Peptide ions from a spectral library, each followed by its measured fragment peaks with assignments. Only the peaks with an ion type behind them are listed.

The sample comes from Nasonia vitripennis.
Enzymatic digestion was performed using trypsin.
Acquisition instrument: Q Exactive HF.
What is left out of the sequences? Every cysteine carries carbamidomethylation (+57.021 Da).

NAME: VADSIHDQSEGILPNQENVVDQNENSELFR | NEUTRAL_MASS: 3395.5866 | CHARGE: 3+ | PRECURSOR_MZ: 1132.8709
m/z       Int.      Annotation
322.186   8.99      y2
340.161   11.15     internal PNQ
435.270   8.97      y3
469.203   13.95     internal PNQE
583.245   12.19     internal PNQEN
623.313   6.23      b6
651.346   6.13      y5
682.314   19.20     internal PNQENV
738.339   7.12      b7
765.385   11.91     y6
866.398   9.75      b8
894.433   10.15     y7
953.430   6.26      b9
1007.960  13.09     y17-NH3^2+
1008.467  30.00     y8
1016.469  35.03     y17^2+
1073.010  11.08     y18^2+
1082.472  13.89     b10
1119.508  6.87      y9-NH3
1136.530  21.57     y9
1139.495  25.98     b11
1224.582  12.15     a12
1251.558  62.26     y10
1252.571  96.88     b12
1347.650  6.27      b13-H2O
1350.626  56.79     y11
1365.661  100.00    b13
1449.693  11.22     y12
1563.738  17.66     y13
1692.781  9.72      y14
2031.930  14.37     y17
$$$$
Confidence: 99%

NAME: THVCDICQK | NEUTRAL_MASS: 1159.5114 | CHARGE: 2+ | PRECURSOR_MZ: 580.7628
m/z       Int.      Annotation
84.081    34.50     immonium K-NH3
86.097    67.19     immonium L/I
101.071   7.09      immonium Q
110.071   14.55     immonium H
129.102   64.75     y1-H2O
130.086   21.90     y1-NH3
147.113   41.82     y1
211.118   6.23      a2
239.113   100.00    b2
258.145   12.08     y2-NH3
275.172   6.79      y2
338.180   23.22     b3
435.203   17.91     y3
530.235   25.66     y8^2+
823.337   39.11     y6
922.411   58.25     y7
$$$$
Confidence: 99%

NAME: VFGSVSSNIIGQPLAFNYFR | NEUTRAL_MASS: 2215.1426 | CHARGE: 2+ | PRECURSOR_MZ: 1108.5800
m/z       Int.      Annotation
175.119   15.97     y1
219.149   8.56      a2
228.134   7.53      internal NI
247.145   8.94      b2
373.186   21.62     b4-H2O
391.197   14.12     b4
402.195   8.08      internal SSNI
485.250   6.79      y3
599.292   15.22     y4
746.360   20.31     y5
760.359   7.93      b8-H2O
817.395   18.38     y6
873.446   8.29      b9-H2O
891.457   17.32     b9
1027.535  100.00    y8
1155.595  17.80     y9
1195.585  6.71      y10-NH3
1212.614  95.06     y10
1325.699  76.28     y11
1438.782  16.49     y12
1552.829  14.10     y13
1639.851  16.50     y14
1726.891  33.09     y15
$$$$
Confidence: 99%

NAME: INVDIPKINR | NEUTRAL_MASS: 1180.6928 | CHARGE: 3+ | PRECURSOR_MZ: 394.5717
m/z       Int.      Annotation
84.081    5.93      immonium K-NH3
86.097    100.00    immonium L/I
175.119   6.20      y1
186.123   11.64     internal NV-CO
214.118   6.31      internal NV
228.133   7.13      b2
314.200   10.58     y5^2+
329.145   7.62      internal NVD
370.743   3.73      y6^2+
428.256   4.24      y7^2+
526.297   3.26      y9-NH3^2+
534.809   5.86      y9^2+
627.393   25.24     y5
740.471   3.57      y6
855.503   9.09      y7
$$$$
Confidence: 99%